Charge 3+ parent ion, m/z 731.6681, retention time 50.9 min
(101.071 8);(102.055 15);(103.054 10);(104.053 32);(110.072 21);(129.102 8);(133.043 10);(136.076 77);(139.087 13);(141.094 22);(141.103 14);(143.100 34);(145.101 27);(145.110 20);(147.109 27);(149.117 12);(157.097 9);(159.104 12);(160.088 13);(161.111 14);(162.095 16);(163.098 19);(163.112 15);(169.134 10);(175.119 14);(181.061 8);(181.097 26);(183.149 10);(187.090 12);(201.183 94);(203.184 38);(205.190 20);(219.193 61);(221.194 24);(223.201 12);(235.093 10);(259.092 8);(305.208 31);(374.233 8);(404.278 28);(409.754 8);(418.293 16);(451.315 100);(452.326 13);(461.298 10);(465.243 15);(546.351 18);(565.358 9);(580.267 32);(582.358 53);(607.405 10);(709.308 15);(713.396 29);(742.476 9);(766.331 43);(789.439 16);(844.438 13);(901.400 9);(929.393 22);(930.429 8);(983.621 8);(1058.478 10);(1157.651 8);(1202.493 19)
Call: [+304.2054]-C[+57.0215]DEGYESGFMMMK[+304.2054] (99%)
PTMs: an iTRAQ 8-plex tag on the N-terminus, carbamidomethylation on C1 and an iTRAQ 8-plex tag on K13
Monoisotopic mass: 2191.9872 Da
Precursor error: -2.1 ppm
Protein's organism: Homo sapiens
Order not fixed by the main ion series: E6-G8
Interpreted peaks:
(101.071 8) ?;(102.055 15) immonium E;(103.054 10) ?;(104.053 32) immonium M;(110.072 21) ?;(129.102 8) ?;(133.043 10) immonium C(cam);(136.076 77) immonium Y;(139.087 13) ?;(141.094 22) ?;(141.103 14) ?;(143.100 34) ?;(145.101 27) ?;(145.110 20) ?;(147.109 27) ?;(149.117 12) ?;(157.097 9) ?;(159.104 12) ?;(160.088 13) ?;(161.111 14) ?;(162.095 16) ?;(163.098 19) ?;(163.112 15) ?;(169.134 10) ?;(175.119 14) ?;(181.061 8) ?;(181.097 26) ?;(183.149 10) ?;(187.090 12) ?;(201.183 94) ?;(203.184 38) ?;(205.190 20) ?;(219.193 61) ?;(221.194 24) ?;(223.201 12) ?;(235.093 10) ?;(259.092 8) ?;(305.208 31) cleaved tag;(374.233 8) ?;(404.278 28) ?;(409.754 8) ?;(418.293 16) ?;(451.315 100) y1;(452.326 13) ?;(461.298 10) ?;(465.243 15) b1;(546.351 18) ?;(565.358 9) ?;(580.267 32) b2;(582.358 53) y2;(607.405 10) ?;(709.308 15) b3;(713.396 29) y3;(742.476 9) ?;(766.331 43) b4;(789.439 16) ?;(844.438 13) y4;(901.400 9) a5;(929.393 22) b5;(930.429 8) ?;(983.621 8) ?;(1058.478 10) ?;(1157.651 8) ?;(1202.493 19) b8

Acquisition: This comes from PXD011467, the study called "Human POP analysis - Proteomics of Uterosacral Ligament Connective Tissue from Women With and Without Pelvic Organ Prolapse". Species: Homo sapiens. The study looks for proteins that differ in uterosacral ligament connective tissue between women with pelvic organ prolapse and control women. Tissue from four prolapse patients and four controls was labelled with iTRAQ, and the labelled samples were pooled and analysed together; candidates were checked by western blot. Recorded for this sample: material: uterosacral ligament connective tissue. The protease used was trypsin. Measurements were performed with Q Exactive as the instrument.